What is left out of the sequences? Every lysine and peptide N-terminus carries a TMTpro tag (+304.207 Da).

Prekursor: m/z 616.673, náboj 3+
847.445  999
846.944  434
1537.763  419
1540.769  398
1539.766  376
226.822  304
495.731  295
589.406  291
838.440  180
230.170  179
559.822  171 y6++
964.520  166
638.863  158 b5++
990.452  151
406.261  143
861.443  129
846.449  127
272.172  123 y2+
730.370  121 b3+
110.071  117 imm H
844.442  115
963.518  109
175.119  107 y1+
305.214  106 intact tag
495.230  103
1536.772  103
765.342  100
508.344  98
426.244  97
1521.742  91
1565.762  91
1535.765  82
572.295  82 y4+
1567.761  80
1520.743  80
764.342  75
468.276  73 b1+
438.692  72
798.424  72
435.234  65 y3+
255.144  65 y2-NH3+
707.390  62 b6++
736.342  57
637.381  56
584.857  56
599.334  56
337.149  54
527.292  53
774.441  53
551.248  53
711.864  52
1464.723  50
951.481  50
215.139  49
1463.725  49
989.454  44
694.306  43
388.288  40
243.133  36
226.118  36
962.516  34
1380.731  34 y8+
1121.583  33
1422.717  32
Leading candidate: YFDNKHYPR 90%
Mods: only the fixed ones; Formula: C74[13C]14H128N18[15N]4O21; Explained intensity: 16%; Bonds covered: 6 of 8; Neutral mass: 1846.997 Da; Order taken from the database: F2-D3, N4-K5

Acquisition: Digestion was done with trypsin. The measurements were made on Orbitrap Fusion Lumos.